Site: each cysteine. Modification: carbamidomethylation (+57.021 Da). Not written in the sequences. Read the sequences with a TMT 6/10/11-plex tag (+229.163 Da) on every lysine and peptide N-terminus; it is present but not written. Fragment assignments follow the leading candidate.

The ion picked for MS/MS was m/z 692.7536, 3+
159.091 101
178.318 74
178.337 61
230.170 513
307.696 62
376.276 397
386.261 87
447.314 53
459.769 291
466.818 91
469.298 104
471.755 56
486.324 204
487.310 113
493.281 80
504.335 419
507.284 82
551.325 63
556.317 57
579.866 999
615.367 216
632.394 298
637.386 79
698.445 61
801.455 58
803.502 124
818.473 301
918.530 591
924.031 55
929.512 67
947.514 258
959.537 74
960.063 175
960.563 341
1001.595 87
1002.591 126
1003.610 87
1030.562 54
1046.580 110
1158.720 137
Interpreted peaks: {"y1 +K": 376.276, "y2 +A": 447.314, "y4++ +QK": 466.818, "y6 +PE": 1158.720, "y6++": 579.866, "b3 +KTD": 803.502, "b4 +D": 918.530, "b4++": 459.769, "int(EQK)": 615.367, "whole tag": 230.170}
Top hit: KTDDPEQKAK
Conf.: 0.99
Could also be: -
Modifications: only the fixed ones
Elemental formula: C80[13C]16H162N18[15N]4O27
Precursor mass error: -0.4 ppm
Protein match: Aspartyl/asparaginyl beta-hydroxylase (ASPH, Q12797)
Precursor neutral mass: 2075.239 Da
Order not shown by the fragments: K1-D3, P5-E6, Q7-K8

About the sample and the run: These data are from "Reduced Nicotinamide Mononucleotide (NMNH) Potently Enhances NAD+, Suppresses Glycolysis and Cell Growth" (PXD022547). The sample originates from Homo sapiens. Experimental condition: material: cultured cells. Digested with trypsin. Spectra from Orbitrap Fusion Lumos, fragmentation method HCD.